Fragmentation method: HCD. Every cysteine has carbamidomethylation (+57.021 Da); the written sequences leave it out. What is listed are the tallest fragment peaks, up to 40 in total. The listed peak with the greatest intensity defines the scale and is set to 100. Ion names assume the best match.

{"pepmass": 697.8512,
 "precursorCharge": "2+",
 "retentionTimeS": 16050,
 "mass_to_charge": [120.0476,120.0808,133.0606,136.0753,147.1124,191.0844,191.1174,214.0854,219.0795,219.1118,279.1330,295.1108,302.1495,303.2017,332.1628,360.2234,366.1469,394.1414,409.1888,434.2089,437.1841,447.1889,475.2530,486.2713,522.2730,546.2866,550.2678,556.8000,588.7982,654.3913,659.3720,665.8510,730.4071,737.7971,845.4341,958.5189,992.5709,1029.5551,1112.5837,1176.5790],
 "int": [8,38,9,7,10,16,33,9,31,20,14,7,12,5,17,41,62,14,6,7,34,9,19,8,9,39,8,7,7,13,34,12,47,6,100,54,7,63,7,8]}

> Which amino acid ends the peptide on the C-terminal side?
Lysine [K].

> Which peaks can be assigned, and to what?
m/z 147.1124: y1
m/z 303.2017: y3
m/z 360.2234: y4
m/z 475.2530: y5
m/z 546.2866: y6
m/z 659.3720: y7
m/z 730.4071: y8
m/z 845.4341: y9
m/z 958.5189: y10
m/z 1029.5551: y11
m/z 1176.5790: y12
m/z 588.7982: y12 2+
m/z 219.1118: b2
m/z 366.1469: b3
m/z 437.1841: b4
m/z 550.2678: b5
m/z 1112.5837: y12-CH4SO
m/z 556.8000: y12-CH4SO 2+
m/z 302.1495: b3-CH4SO
m/z 486.2713: b5-CH4SO
m/z 191.1174: a2
m/z 409.1888: a4
m/z 522.2730: a5
m/z 665.8510: precursor-CH4SO 2+
m/z 191.0844: M(+15.99)A-CO internal
m/z 219.0795: M(+15.99)A internal
m/z 295.1108: FM(+15.99) internal
m/z 332.1628: M(+15.99)AL internal
m/z 447.1889: M(+15.99)ALD internal
m/z 120.0808: immonium F

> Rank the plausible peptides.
{"AFM(+15.99)ALDALADGGVK": "99%"}

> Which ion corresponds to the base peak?
What appears at m/z 845.4341 is y9, namely the last 9 residues (DALADGGVK), charge 1+.

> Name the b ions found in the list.
b2, b3, b4 and b5.

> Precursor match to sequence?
-2.4 ppm, based on a calculated m/z of 697.8529.